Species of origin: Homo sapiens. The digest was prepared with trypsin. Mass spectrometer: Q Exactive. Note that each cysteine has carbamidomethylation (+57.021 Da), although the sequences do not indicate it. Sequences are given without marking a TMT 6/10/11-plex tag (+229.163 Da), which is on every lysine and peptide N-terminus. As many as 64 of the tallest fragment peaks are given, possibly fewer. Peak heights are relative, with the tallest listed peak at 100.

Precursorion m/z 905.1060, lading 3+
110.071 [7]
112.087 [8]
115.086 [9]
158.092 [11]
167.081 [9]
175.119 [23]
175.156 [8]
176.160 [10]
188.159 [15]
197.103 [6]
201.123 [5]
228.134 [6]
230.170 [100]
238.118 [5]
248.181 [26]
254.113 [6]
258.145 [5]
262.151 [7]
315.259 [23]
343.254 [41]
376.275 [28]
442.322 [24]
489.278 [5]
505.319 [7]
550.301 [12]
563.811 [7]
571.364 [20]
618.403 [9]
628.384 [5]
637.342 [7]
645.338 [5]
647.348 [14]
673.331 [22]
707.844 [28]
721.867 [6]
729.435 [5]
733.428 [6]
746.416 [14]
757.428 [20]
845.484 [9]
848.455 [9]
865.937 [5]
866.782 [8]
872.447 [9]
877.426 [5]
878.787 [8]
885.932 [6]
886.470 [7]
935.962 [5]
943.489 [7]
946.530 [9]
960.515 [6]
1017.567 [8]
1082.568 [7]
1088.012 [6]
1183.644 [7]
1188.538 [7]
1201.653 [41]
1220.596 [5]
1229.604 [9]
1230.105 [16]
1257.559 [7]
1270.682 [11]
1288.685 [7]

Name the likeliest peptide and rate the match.
LVEGEEGRMDS[+79.9663]PSATVVSAVQSR - 99%

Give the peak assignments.
y1 = 175.119, y2 = 262.151, y4 = 489.278, y6 = 647.348, y7 = 746.416, y8 = 845.484, y9 = 946.530, y10 = 1017.567, y12 = 1201.653, b1 = 343.254, b2 = 442.322, b3 = 571.364, b4 = 628.384, b5 = 757.428, b6 = 886.470, b7 = 943.489, b8^2 = 550.301, b10^2 = 673.331, y1-NH3 = 158.092, y12-H2O = 1183.644, y13-H3PO4 = 1270.682, b8-NH3 = 1082.568, b11-H3PO4^2 = 707.844, b15-H3PO4^2 = 885.932, a1 = 315.259, a5 = 729.435, precursor-H3PO4^3 = 872.447, TV internal = 201.123, VQ internal = 228.134, VSA internal = 258.145, imm. R-NH3 = 112.087, tag ion = 230.170

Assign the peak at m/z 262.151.
Identity of m/z 262.151: y2 - the last 2 residues (SR), charge 1+.

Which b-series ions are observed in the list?
b1, b2, b3, b4, b5, b6, b7, b8 and b10.

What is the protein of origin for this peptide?
Keratin, type II cytoskeletal 80 (KRT80, Q6KB66), residues 386 to 408.